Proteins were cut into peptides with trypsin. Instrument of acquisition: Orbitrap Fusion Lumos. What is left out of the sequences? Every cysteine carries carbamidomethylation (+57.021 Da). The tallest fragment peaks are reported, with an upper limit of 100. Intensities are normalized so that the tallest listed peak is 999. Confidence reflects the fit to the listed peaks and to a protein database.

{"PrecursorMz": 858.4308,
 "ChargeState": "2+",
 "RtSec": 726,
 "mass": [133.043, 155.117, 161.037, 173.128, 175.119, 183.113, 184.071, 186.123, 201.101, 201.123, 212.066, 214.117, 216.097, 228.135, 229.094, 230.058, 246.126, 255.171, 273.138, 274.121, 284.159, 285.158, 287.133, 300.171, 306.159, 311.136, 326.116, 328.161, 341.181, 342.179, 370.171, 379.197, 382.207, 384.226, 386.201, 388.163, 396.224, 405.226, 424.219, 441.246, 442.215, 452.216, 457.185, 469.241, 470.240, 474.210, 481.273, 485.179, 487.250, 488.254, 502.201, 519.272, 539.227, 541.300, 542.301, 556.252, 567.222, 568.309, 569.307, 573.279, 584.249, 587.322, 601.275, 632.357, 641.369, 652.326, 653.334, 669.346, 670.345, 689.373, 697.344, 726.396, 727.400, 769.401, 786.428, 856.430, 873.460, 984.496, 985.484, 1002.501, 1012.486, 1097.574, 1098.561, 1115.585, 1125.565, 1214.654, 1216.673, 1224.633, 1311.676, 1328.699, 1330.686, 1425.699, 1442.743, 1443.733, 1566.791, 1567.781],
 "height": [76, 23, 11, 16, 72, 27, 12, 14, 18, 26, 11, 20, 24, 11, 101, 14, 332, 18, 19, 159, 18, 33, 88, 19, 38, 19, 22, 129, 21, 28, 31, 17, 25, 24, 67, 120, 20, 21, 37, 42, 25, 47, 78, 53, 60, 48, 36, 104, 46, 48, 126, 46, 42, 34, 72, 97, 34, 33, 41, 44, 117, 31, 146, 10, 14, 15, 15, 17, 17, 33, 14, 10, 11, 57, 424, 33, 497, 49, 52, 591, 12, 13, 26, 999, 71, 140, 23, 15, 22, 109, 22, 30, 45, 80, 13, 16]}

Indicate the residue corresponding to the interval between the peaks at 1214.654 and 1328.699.
The peaks are 114.045 apart, matching asparagine (N) with residue mass 114.043.

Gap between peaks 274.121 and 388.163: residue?
Difference 114.042, in line with asparagine (N) (residue mass 114.043).

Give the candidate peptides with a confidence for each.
{"CLNNVIESPGLNVMR": "high, 99%"}

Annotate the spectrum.
y10 1115.585, y9 1002.501, y8 873.460, y7 786.428, a2 246.126, b2 274.121, b5 601.275, y11 1214.654, internal-NNV 328.161, b3 388.163, b5-NH3 584.249, y12 1328.699, b4-NH3 485.179, internal-NN 229.094, a1 133.043, y1 175.119, y7-NH3 769.401, y9-NH3 985.484, y9-H2O 984.496, y4 519.272, y13 1442.743, a5 573.279, internal-LNNV 441.246, y2 306.159, internal-PGLNV 481.273, y6 689.373, y8-NH3 856.430, internal-GLN 285.158, internal-LNN 342.179, y10-NH3 1098.561, internal-PGLN 382.207, internal-GLNV 384.226, y12-NH3 1311.676, y3 405.226, internal-NV 214.117, internal-NV-CO 186.123, y10-H2O 1097.574, internal-LN 228.135, y5 632.357

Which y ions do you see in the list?
y1, y2, y3, y4, y5, y6, y7, y8, y9, y10, y11, y12 and y13.